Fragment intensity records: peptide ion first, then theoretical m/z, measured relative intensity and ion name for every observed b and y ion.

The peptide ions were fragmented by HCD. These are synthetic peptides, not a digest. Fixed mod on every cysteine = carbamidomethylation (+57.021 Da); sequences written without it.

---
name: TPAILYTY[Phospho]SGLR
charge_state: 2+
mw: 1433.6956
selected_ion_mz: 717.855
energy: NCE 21
mz: [175.119, 199.108, 270.145, 288.203, 345.224, 383.229, 432.257, 496.313, 526.744, 583.286, 618.805, 659.376, 667.331, 675.286, 760.424, 776.334, 939.397, 1003.454, 1052.481, 1147.507, 1165.565, 1236.602, 1260.591]
rel_int: [60, 90, 310, 20, 40, 599, 70, 559, 40, 20, 110, 170, 210, 210, 90, 420, 999, 30, 909, 20, 160, 120, 30]
annotation: ["y_1", "b_2", "b_3", "y_2", "y_3", "b_4", "y_4", "b_5", "y_8 2+", "y_9 2+", "y_10 2+", "b_6", "y_11 2+", "y_5", "b_7", "y_6", "y_7", "b_8", "y_8", "b_10", "y_9", "y_10", "b_11"]

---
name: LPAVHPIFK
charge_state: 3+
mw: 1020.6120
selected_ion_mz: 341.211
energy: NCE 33
mz: [147.113, 211.144, 252.663, 282.181, 294.181, 321.192, 370.726, 407.265, 454.771, 504.318, 518.309, 615.361, 641.377, 740.445, 811.482]
rel_int: [320, 220, 160, 10, 999, 130, 30, 120, 30, 599, 60, 50, 100, 50, 110]
annotation: ["y_1", "b_2", "y_4 2+", "b_3", "y_2", "y_5 2+", "y_6 2+", "y_3", "y_8 2+", "y_4", "b_5", "b_6", "y_5", "y_6", "y_7"]

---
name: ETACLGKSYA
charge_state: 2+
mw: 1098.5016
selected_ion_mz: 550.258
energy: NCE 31
mz: [231.098, 253.118, 302.135, 340.150, 399.694, 462.165, 468.245, 525.267, 575.249, 632.271, 638.351, 760.366, 798.381, 847.398, 869.419, 1010.461]
rel_int: [180, 180, 30, 60, 150, 40, 160, 999, 20, 20, 589, 30, 400, 200, 380, 20]
annotation: ["b_2", "y_2", "b_3", "y_3", "y_7 2+", "b_4", "y_4", "y_5", "b_5", "b_6", "y_6", "b_7", "y_7", "b_8", "y_8", "b_9"]

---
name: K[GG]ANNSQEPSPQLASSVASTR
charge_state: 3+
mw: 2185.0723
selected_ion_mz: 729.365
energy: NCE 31
mz: [175.119, 276.167, 314.182, 363.199, 379.183, 428.225, 434.236, 443.704, 510.278, 533.304, 535.747, 542.268, 558.804, 584.273, 602.320, 620.336, 629.300, 648.302, 650.846, 704.844, 707.368, 757.359, 778.405, 779.397, 886.401, 891.489, 912.448, 983.454, 1019.548, 1070.486, 1116.601, 1203.633, 1295.597, 1300.686]
rel_int: [60, 30, 60, 90, 20, 60, 190, 30, 30, 130, 30, 80, 949, 30, 50, 290, 70, 70, 220, 60, 829, 140, 999, 320, 509, 719, 10, 20, 150, 360, 330, 60, 30, 110]
annotation: ["y_1", "y_2", "b_2", "y_3", "b_6 2+", "b_3", "y_4", "b_7 2+", "y_10 2+", "y_5", "b_9 2+", "b_4", "y_11 2+", "b_10 2+", "y_12 2+", "y_6", "b_5", "b_11 2+", "y_13 2+", "b_12 2+", "y_7", "b_6", "y_8", "y_15 2+", "b_7", "y_9", "b_17 2+", "b_8", "y_10", "b_9", "y_11", "y_12", "b_11", "y_13"]

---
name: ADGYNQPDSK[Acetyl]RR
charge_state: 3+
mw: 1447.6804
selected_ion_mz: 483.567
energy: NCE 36
mz: [175.119, 187.071, 244.093, 294.682, 352.196, 400.722, 464.752, 521.773, 588.358, 603.305, 631.815, 689.329, 703.385, 800.437]
rel_int: [180, 240, 70, 420, 20, 410, 120, 559, 150, 170, 999, 300, 10, 60]
annotation: ["y_1", "b_2", "b_3", "y_4 2+", "y_5 2+", "y_6 2+", "y_7 2+", "y_8 2+", "y_4", "y_9 2+", "y_10 2+", "y_11 2+", "y_5", "y_6"]

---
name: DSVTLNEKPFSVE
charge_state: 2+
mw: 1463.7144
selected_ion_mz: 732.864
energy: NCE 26
mz: [148.060, 203.066, 247.129, 302.135, 334.161, 403.182, 475.235, 481.229, 492.753, 516.266, 531.777, 566.288, 578.282, 582.301, 609.804, 630.309, 631.835, 659.338, 706.377, 759.352, 835.420, 887.447, 949.463, 1062.547, 1131.568, 1163.594, 1218.600, 1262.663, 1317.668]
rel_int: [500, 230, 430, 260, 110, 629, 20, 30, 10, 120, 40, 10, 589, 80, 80, 60, 60, 10, 370, 160, 300, 50, 999, 480, 100, 589, 160, 20, 40]
annotation: ["y_1", "b_2", "y_2", "b_3", "y_3", "b_4", "y_8 2+", "y_4", "b_9 2+", "b_5", "y_9 2+", "b_10 2+", "y_5", "y_10 2+", "b_11 2+", "b_6", "y_11 2+", "b_12 2+", "y_6", "b_7", "y_7", "b_8", "y_8", "y_9", "b_10", "y_10", "b_11", "y_11", "b_12"]

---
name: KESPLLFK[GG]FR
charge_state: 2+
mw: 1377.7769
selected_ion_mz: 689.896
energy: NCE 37
mz: [175.119, 258.145, 322.187, 345.177, 517.811, 564.325, 711.394, 824.478, 937.562, 1034.615, 1121.647, 1250.689]
rel_int: [230, 170, 90, 180, 80, 160, 559, 559, 300, 999, 959, 619]
annotation: ["y_1", "b_2", "y_2", "b_3", "y_7 2+", "y_3", "y_4", "y_5", "y_6", "y_7", "y_8", "y_9"]

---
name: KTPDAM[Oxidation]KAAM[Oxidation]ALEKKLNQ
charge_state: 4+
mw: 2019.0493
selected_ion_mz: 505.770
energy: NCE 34
mz: [147.076, 230.150, 261.119, 315.700, 359.840, 374.203, 436.764, 442.230, 454.259, 465.739, 472.282, 502.298, 503.271, 513.267, 526.950, 539.257, 545.800, 549.625, 565.292, 574.776, 581.318, 587.320, 597.643, 616.837, 625.334, 630.393, 631.318, 680.884, 754.402, 759.436, 789.921, 847.434, 872.520, 943.557]
rel_int: [500, 461, 154, 38, 77, 77, 115, 231, 38, 269, 77, 269, 115, 154, 192, 77, 115, 115, 192, 115, 231, 77, 999, 384, 77, 346, 307, 231, 77, 538, 115, 192, 154, 115]
annotation: ["y_1", "b_2", "y_2", "y_5 2+", "b_10 3+", "y_3", "y_7 2+", "b_4", "y_12 3+", "b_9 2+", "y_8 2+", "y_4", "y_13 3+", "b_5", "y_14 3+", "b_10 2+", "y_9 2+", "b_15 3+", "y_15 3+", "b_11 2+", "y_10 2+", "b_16 3+", "y_16 3+", "y_11 2+", "b_17 3+", "y_5", "b_12 2+", "y_12 2+", "y_13 2+", "y_6", "y_14 2+", "y_15 2+", "y_7", "y_8"]

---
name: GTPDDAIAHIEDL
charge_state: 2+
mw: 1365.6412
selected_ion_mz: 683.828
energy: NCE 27
mz: [132.102, 159.076, 247.129, 376.171, 489.255, 560.767, 604.793, 626.314, 655.317, 697.352, 810.436, 881.473, 991.484, 996.500, 1111.527, 1120.527, 1208.579, 1235.554]
rel_int: [80, 70, 60, 20, 20, 10, 999, 50, 20, 70, 40, 30, 20, 50, 50, 90, 120, 50]
annotation: ["y_1", "b_2", "y_2", "y_3", "y_4", "b_11 2+", "y_11 2+", "y_5", "y_12 2+", "y_6", "y_7", "y_8", "b_10", "y_9", "y_10", "b_11", "y_11", "b_12"]

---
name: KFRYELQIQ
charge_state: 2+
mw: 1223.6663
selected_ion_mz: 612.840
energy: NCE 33
mz: [147.076, 260.160, 362.692, 388.219, 419.235, 432.272, 475.259, 483.264, 539.806, 595.335, 724.378, 837.462, 949.510, 965.520, 1078.604, 1096.579]
rel_int: [999, 490, 30, 20, 110, 50, 170, 619, 240, 30, 110, 150, 40, 490, 140, 40]
annotation: ["y_1", "y_2", "b_5 2+", "y_3", "b_6 2+", "b_3", "y_7 2+", "b_7 2+", "b_8 2+", "b_4", "b_5", "b_6", "y_7", "b_7", "b_8", "y_8"]

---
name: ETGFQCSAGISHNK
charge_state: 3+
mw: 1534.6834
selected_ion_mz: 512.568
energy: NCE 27
mz: [131.081, 147.113, 231.098, 243.127, 261.156, 299.669, 328.180, 363.698, 398.215, 407.214, 485.247, 487.230, 551.259, 598.331, 624.793, 653.304, 655.352, 703.828, 726.389, 813.421, 973.452]
rel_int: [15, 46, 108, 108, 138, 31, 123, 77, 92, 230, 446, 938, 860, 61, 246, 999, 476, 246, 230, 200, 138]
annotation: ["y_2 2+", "y_1", "b_2", "y_4 2+", "y_2", "y_5 2+", "y_6 2+", "y_7 2+", "y_3", "y_8 2+", "y_4", "y_9 2+", "y_10 2+", "y_5", "y_11 2+", "y_12 2+", "y_6", "y_13 2+", "y_7", "y_8", "y_9"]

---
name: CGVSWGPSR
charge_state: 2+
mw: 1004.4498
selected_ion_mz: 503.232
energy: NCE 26
mz: [175.119, 218.059, 317.128, 359.204, 404.160, 416.225, 590.239, 602.305, 689.337, 788.405, 845.426]
rel_int: [80, 340, 529, 110, 80, 539, 10, 360, 999, 140, 90]
annotation: ["y_1", "b_2", "b_3", "y_3", "b_4", "y_4", "b_5", "y_5", "y_6", "y_7", "y_8"]

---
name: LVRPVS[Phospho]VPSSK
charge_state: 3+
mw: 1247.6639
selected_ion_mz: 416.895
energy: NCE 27
mz: [147.113, 185.134, 209.618, 213.160, 234.145, 321.177, 369.261, 416.228, 418.230, 440.712, 517.298, 518.763, 565.382, 568.297]
rel_int: [150, 20, 330, 90, 120, 160, 70, 70, 999, 20, 30, 270, 60, 210]
annotation: ["y_1", "b_3 2+", "y_4 2+", "b_2", "y_2", "y_3", "b_3", "b_7 2+", "y_4", "y_8 2+", "y_5", "y_9 2+", "b_5", "y_10 2+"]

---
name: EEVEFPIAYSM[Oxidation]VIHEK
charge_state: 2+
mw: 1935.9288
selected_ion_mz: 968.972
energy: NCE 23
mz: [259.092, 276.155, 358.161, 413.214, 487.203, 526.298, 634.272, 652.339, 725.874, 731.325, 772.402, 790.395, 839.929, 844.409, 859.434, 915.446, 1022.498, 1078.509, 1093.535, 1206.619, 1303.672, 1450.740, 1579.782]
rel_int: [182, 61, 182, 182, 394, 61, 394, 242, 303, 61, 30, 121, 151, 61, 151, 61, 182, 61, 212, 61, 999, 121, 61]
annotation: ["b_2", "y_2", "b_3", "y_3", "b_4", "y_4", "b_5", "y_11 2+", "y_12 2+", "b_6", "y_6", "y_13 2+", "y_14 2+", "b_7", "y_7", "b_8", "y_8", "b_9", "y_9", "y_10", "y_11", "y_12", "y_13"]